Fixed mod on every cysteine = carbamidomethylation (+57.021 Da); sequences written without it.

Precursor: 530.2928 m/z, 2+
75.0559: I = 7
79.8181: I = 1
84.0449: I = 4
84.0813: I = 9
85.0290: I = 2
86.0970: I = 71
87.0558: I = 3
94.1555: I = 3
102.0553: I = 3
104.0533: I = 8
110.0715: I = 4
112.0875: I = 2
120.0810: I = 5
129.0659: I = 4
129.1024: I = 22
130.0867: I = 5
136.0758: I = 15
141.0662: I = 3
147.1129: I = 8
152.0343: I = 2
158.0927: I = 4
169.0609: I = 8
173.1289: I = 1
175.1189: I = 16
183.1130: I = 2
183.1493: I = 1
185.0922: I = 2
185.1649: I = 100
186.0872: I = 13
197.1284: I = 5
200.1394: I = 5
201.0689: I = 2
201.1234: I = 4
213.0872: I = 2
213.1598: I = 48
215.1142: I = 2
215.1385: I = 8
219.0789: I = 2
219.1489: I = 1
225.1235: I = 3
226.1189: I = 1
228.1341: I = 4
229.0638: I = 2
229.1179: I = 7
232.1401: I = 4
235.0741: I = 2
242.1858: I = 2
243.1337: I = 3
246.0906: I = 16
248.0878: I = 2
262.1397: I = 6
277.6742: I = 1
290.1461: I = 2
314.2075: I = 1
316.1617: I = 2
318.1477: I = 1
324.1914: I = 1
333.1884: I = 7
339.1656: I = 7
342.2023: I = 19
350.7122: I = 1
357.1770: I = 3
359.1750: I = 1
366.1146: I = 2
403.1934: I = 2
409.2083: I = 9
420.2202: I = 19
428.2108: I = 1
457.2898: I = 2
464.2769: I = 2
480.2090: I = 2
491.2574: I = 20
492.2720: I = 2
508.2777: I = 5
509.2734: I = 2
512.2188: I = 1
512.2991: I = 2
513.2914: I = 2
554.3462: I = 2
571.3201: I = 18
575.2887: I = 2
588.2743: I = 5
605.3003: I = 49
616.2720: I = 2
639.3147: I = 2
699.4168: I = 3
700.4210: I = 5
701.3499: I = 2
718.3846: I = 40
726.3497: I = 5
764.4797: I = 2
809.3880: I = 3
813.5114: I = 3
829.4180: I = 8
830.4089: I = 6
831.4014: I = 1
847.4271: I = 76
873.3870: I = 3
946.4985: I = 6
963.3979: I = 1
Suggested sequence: LVELNASTGR
Est. probability: 99%
Next best: none in contention
PTMs: none; Theoretical neutral mass: 1058.5720 Da; Precursor mass error: -0.9 ppm; Explained intensity: 69%; Bonds covered: 9 of 9; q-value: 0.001; From protein: Putative SusD/RagB family protein (PBR_2392, D8DUB6); Taxon: Segatella baroniae; Order not fixed by the main ion series: none
Annotation: 175.1189 = y1, 232.1401 = y2, 333.1884 = y3, 420.2202 = y4, 491.2574 = y5, 605.3003 = y6, 718.3846 = y7, 847.4271 = y8, 946.4985 = y9, 213.1598 = b2, 342.2023 = b3, 158.0927 = y1-NH3, 215.1142 = y2-NH3, 316.1617 = y3-NH3, 403.1934 = y4-NH3, 588.2743 = y6-NH3, 829.4180 = y8-H2O, 324.1914 = b3-H2O, 185.1649 = a2, 314.2075 = a3, 186.0872 = int(NA), 200.1394 = int(LN-CO), 201.1234 = int(VE-CO), 215.1385 = int(EL-CO), 225.1235 = int(EL-H2O), 228.1341 = int(LN), 229.1179 = int(VE), 243.1337 = int(EL), 339.1656 = int(ELN-H2O), 357.1770 = int(ELN), 428.2108 = int(ELNA), 84.0449 = E-H2O immonium, 86.0970 = L/I immonium, 87.0558 = N immonium, 102.0553 = E immonium, 112.0875 = R-NH3 immonium

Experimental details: Sample species: Segatella baroniae B14. Sample details: strain: B14; material: cells; medium: M2-B. The sample was digested using trypsin. MS/MS on Q Exactive HF, fragmentation by HCD.